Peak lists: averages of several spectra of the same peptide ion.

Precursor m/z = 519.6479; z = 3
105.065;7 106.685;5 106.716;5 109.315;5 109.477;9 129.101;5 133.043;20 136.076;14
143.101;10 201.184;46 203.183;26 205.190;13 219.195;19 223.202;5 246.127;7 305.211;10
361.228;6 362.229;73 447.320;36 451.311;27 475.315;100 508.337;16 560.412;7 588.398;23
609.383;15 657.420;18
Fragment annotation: 451.311 -> y_1; 508.337 -> y_2; 609.383 -> y_3; 362.229 -> b_1; 475.315 -> b_2; 588.398 -> b_3; 657.420 -> b_4-H2O; 447.320 -> a_2; 133.043 -> immonium C(cam); 305.211 -> tag ion
Call: [iTRAQ8plex]-GLISC[Carbamidomethyl]ITGK[iTRAQ8plex]
How sure: confident, 99%
Mods: an iTRAQ 8-plex tag on the N-terminus, carbamidomethylation on C5 and an iTRAQ 8-plex tag on K9 | Formula: C54[13C]14H121N17[15N]2O19S | Share of listed intensity explained: 64% | Bonds covered: 6 of 8 | Residues whose order the peaks leave open: S4-I6

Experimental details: The sample under study is from Arabidopsis thaliana. Fragmented using HCD.